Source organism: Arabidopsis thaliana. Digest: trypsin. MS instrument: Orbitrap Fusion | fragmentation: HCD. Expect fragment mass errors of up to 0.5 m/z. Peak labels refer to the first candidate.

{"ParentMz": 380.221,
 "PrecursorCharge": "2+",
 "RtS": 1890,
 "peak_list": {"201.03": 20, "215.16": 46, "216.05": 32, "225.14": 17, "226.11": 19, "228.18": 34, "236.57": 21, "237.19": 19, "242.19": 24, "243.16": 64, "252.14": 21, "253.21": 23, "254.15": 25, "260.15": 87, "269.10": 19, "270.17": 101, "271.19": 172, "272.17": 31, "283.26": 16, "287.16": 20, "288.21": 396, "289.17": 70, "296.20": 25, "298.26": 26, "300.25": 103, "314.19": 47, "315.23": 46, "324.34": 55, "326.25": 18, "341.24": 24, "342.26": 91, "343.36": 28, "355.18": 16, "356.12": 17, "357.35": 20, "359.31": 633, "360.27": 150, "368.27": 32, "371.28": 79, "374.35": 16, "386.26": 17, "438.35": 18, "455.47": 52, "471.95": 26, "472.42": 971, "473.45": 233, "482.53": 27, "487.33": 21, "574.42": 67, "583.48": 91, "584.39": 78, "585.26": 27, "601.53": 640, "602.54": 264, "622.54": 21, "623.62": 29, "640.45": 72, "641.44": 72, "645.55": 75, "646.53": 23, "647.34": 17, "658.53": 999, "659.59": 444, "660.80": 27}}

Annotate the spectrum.
m/z 359.31: y(3)
m/z 472.42: y(4)
m/z 601.53: y(5)
m/z 658.53: y(6)
m/z 342.26: y(3)-NH3
m/z 583.48: y(5)-H2O
m/z 640.45: y(6)-H2O
m/z 641.44: y(6)-NH3
m/z 270.17: b(3)-H2O
m/z 260.15: a(3)
m/z 271.19: y(2)-NH3 or b(3)-NH3
m/z 288.21: b(3) or y(2)
m/z 360.27: y(3) M+1
m/z 473.45: y(4) M+1
m/z 602.54: y(5) M+1
m/z 659.59: y(6) M+1

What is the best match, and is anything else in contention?
- TGELALR (0.99)

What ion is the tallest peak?
It is y(6) at m/z 658.53: the last 6 residues (GELALR), charge 1+.

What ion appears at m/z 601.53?
m/z 601.53 is identified as y(5), representing the last 5 residues (ELALR), charge 1+.